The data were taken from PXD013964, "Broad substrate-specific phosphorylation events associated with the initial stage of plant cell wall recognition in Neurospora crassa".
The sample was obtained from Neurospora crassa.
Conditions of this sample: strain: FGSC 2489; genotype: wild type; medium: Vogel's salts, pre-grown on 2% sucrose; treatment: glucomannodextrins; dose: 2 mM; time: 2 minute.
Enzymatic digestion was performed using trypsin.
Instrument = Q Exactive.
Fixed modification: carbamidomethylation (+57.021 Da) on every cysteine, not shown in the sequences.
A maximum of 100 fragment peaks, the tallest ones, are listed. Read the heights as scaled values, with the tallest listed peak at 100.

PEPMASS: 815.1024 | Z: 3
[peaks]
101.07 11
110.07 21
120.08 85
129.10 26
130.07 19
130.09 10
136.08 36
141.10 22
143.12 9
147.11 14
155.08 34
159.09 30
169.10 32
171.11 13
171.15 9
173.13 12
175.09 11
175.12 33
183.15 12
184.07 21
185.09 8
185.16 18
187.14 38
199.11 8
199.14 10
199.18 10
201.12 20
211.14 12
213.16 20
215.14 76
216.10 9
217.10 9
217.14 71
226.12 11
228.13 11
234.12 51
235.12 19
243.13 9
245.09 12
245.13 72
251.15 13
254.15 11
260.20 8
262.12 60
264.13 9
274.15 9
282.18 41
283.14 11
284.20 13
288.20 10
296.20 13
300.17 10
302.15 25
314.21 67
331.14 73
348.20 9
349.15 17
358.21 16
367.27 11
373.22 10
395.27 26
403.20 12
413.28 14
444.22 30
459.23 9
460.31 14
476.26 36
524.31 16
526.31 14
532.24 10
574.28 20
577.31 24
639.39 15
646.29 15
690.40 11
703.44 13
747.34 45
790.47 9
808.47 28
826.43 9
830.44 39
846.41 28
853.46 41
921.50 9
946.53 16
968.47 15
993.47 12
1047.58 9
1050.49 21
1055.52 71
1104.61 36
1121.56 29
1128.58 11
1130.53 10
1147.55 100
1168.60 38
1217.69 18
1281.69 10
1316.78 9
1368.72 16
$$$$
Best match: MIIPAIIESQSLPGFVTNENNR (probable, 90%)
PTMs: none
Share of listed intensity explained: 30%
Bond coverage: 13 of 21
Protein match: Myosin-2 (NCU01440, V5INB2)
Residues: 1315-1336
Taxon: Neurospora crassa
Residues the ladder does not order: M1-I2, P4-A5, I7-L12
Marked peaks: Imm-Q (101.07) | Imm-F (120.08) | y1+ (175.12) | a2+ (217.14) | b2+ (245.13) | int. IPA (282.18) | int. PGF (302.15) | b3+ (358.21) | int. IIPA (395.27) | y3+ (403.20) | int. PAIIE (524.31) | b5+ (526.31) | y4+ (532.24) | y10++ (574.28) | b6+ (639.39) | y5+ (646.29) | y6+ (747.34) | y7+ (846.41) | y8+ (993.47) | y9+ (1050.49) | y10-NH3+ (1130.53) | y10+ (1147.55)